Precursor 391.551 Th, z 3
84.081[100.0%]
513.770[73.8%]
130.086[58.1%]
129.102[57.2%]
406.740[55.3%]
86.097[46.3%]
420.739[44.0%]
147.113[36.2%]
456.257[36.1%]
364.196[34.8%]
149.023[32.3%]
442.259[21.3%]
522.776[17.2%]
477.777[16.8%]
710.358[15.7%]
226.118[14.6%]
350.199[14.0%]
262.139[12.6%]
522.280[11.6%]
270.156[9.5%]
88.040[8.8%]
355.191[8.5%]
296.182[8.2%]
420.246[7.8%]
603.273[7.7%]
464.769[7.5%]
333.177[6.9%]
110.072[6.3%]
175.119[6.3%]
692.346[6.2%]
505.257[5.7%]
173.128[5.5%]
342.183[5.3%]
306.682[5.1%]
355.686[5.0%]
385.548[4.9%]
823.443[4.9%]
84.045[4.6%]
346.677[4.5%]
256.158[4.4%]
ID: RRPETSLADK
Match confidence: 0.99
Close rivals: none in contention
Modifications: none; Formula: C48H85N17O17; Monoisotopic mass: 1171.6309 Da; Share of listed intensity explained: 71%; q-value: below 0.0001; Source protein: SHSP domain-containing protein (MEDL_36713, A0A8S3SYN5); Protein positions: 53-62; Measured neutral mass: 1171.631 Da; Order not shown by the fragments: R1-E4, T5-S6
Annotation: 84.05: imm. E-H2O, 84.08: imm. K-NH3, 86.10: imm. L/I, 88.04: imm. D, 129.10: y1-H2O+, 130.09: y1-NH3+, 147.11: y1+, 262.14: y2+, 270.16: b4++, 296.18: b2-NH3+, 333.18: y3+, 355.19: b6-H2O++, 355.69: b6-NH3++, 364.20: b6++, 385.55: p-H2O+++, 420.74: b7++, 456.26: b8++, 505.26: b9-NH3++, 513.77: b9++, 522.28: b4-NH3+, 710.36: b6-NH3+, 823.44: b7-NH3+

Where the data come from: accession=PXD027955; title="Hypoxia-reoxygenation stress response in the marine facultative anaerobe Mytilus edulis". The sample under study is from Mytilus edulis. Conditions of this sample: material: digestive gland mitochondria; extract: phosphoprotein enrichment; treatment: normoxic control. Digest: trypsin. Note that the instrument was Q Exactive.